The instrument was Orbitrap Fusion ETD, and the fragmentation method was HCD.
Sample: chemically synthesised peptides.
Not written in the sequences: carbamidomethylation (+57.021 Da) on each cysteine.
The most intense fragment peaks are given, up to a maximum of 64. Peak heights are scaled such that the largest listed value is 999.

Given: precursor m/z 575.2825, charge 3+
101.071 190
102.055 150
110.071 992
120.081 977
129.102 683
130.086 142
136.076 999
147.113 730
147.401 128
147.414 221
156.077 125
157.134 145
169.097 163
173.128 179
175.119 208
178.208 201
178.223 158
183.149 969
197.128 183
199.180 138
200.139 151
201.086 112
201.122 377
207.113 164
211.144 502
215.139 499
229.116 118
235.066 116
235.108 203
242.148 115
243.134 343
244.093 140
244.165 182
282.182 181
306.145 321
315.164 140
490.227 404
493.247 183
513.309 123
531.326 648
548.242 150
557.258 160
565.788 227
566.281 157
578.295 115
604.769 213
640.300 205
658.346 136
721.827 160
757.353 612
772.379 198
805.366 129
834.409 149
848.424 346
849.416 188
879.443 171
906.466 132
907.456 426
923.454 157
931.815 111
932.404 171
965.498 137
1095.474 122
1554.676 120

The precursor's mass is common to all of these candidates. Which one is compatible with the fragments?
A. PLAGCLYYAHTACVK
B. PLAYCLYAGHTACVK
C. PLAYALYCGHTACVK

It is C, PLAYALYCGHTACVK. Matched b and y ions per candidate: 6 for A, 8 for B and 11 for C.

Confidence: 0.99
Peaks accounted for: y1+ = 147.113, y5+ = 578.295, y7+ = 772.379, y8+ = 932.404, y9+ = 1095.474, y9++ = 548.242, y11++ = 640.300, y12++ = 721.827, y13++ = 757.353, b2+ = 211.144, b3+ = 282.182, y1-H2O+ = 129.102, y1-NH3+ = 130.086, y14-NH3++ = 805.366, a2+ = 183.149, int(AYA) = 306.145, H immonium = 110.071, Y immonium = 136.076